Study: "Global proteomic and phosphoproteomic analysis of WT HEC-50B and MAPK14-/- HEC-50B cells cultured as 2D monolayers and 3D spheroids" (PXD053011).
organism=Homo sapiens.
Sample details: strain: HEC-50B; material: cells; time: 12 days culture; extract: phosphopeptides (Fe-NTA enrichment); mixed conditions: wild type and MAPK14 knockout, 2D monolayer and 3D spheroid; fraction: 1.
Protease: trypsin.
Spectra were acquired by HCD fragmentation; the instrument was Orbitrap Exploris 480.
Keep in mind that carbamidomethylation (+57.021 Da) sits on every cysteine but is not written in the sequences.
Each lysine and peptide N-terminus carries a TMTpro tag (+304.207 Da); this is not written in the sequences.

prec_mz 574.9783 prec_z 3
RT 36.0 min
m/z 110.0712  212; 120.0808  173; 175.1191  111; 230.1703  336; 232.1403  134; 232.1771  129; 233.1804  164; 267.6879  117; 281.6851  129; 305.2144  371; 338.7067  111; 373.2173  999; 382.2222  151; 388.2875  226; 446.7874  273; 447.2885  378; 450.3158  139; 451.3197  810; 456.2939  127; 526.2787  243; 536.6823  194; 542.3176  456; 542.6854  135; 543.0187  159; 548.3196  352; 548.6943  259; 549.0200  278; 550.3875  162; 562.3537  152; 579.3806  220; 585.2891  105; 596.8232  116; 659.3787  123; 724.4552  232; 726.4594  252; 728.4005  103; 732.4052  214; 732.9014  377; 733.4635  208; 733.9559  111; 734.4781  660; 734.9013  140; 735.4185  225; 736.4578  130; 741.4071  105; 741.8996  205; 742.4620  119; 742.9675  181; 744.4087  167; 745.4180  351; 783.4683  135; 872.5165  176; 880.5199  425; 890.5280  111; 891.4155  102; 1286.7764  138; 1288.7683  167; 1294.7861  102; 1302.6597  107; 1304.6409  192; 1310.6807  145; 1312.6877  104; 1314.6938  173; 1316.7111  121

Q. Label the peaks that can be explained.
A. imm(F) = 120.08; b2²⁺ = 281.69; tag ion = 305.21; b3²⁺ = 338.71; b4-H3PO4²⁺ = 373.22; y1 = 451.32; prec-H3PO4³⁺ = 542.32; y2 = 579.38; b3-NH3 = 659.38; y4 = 783.47; y5 = 880.52

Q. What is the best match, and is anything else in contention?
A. {"RTNS(+79.97)PGFQK": "99%"}

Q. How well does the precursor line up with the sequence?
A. Taking 574.9776 as the calculated m/z, the error equals +1.1 ppm.